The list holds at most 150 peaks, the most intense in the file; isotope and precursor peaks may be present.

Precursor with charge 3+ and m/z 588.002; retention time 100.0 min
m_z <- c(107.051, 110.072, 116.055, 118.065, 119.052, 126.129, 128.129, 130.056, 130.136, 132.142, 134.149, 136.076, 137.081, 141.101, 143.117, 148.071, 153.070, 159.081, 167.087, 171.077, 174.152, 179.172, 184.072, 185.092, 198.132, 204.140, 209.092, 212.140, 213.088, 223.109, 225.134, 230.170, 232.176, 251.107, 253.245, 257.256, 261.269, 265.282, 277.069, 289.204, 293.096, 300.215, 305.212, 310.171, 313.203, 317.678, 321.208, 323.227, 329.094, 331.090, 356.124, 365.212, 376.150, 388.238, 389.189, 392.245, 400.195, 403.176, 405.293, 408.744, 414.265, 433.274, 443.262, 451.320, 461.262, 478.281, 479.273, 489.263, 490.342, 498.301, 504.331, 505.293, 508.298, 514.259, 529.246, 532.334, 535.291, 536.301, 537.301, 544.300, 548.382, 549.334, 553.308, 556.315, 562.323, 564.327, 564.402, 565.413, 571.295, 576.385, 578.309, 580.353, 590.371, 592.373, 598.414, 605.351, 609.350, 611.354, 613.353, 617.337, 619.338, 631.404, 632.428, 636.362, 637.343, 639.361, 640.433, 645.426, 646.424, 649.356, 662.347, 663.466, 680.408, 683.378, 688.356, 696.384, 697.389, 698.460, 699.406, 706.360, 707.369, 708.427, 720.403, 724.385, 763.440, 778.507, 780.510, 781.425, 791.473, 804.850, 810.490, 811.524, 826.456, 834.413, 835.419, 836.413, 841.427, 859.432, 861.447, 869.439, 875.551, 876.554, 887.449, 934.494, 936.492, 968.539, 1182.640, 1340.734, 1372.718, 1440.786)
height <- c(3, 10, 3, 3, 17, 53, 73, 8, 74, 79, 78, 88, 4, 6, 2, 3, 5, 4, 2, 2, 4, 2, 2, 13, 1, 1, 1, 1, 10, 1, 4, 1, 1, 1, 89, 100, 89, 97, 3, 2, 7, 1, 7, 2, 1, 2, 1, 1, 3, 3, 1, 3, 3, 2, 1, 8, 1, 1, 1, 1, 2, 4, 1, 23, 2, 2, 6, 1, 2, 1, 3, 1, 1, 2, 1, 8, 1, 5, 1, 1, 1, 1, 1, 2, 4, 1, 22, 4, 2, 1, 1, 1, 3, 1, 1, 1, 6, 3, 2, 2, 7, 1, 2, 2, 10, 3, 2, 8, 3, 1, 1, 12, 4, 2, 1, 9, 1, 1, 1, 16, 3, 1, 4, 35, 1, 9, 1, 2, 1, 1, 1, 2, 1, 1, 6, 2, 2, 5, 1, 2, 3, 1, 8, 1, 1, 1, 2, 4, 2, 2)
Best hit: (tmtpro)-SSGTSYPDVLK(tmtpro)
ID confidence: 99%
Close rivals: n/a
Mods: a TMTpro tag on the N-terminus and a TMTpro tag on K11 | Elemental formula: C66[13C]14H130N14[15N]4O25 | Share of listed intensity explained: 49% | Organism: Bos taurus | Neutral mass: 1760.984 Da
Peak labels: 126.13 is reporter, 128.13 is reporter, 130.14 is reporter, 132.14 is reporter, 134.15 is reporter, 136.08 is immonium Y, 137.08 is immonium Y isotope, 305.21 is cleaved tag, 376.15 is internal YPD, 392.25 is b_1, 451.32 is y_1, 461.26 is b_2-18, 479.27 is b_2, 508.30 is a_3, 536.30 is b_3, 537.30 is b_3 isotope, 564.40 is y_2, 609.35 is a_4, 619.34 is b_4-18, 637.34 is b_4, 663.47 is y_3, 696.38 is a_5, 697.39 is a_5 isotope, 706.36 is b_5-18, 707.37 is b_5-18 isotope, 724.39 is b_5, 778.51 is y_4, 869.44 is b_6-18, 875.55 is y_5, 876.55 is y_5 isotope, 887.45 is b_6

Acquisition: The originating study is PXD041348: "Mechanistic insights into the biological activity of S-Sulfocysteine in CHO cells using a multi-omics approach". The sample is from Cricetulus griseus. Experimental condition: run type: fraction series; strain: CHO-K1 GS; material: cells; extract: tryptic peptides, high pH reversed-phase fraction; fraction: fraction 2. The proteins underwent trypsin digestion. MS used: timsTOF Pro.